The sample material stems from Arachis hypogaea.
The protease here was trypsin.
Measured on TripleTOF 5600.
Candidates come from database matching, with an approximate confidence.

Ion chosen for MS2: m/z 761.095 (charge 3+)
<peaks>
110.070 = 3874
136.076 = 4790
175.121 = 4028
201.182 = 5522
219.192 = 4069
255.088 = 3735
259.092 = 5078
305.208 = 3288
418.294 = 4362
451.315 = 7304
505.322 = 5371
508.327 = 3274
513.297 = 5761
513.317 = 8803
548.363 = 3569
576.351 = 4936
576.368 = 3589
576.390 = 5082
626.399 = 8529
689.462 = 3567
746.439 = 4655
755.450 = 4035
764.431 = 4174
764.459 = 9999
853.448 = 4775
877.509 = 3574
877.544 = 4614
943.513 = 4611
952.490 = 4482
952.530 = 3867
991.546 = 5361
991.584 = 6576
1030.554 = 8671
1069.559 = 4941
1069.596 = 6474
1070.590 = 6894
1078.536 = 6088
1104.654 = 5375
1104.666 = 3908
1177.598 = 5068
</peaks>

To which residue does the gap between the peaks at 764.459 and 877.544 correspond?
Gap of 113.085 observed, consistent with residue mass 113.084 for leucine or isoleucine (L/I).

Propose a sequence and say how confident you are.
(itraq8)-TVTSAINLFSSTELPLQR
Match probability: 0.99
Alternatives: n/a

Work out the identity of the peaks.
764.459: b(5), 513.317: y(4), 1030.554: y(9), 626.399: y(5), 991.584: b(7), 1104.654: b(8), 505.322: b(2), 1177.598: y(10), 746.439: b(5)-H2O, 877.544: b(6), 943.513: y(8), 755.450: y(6), 175.121: y(1)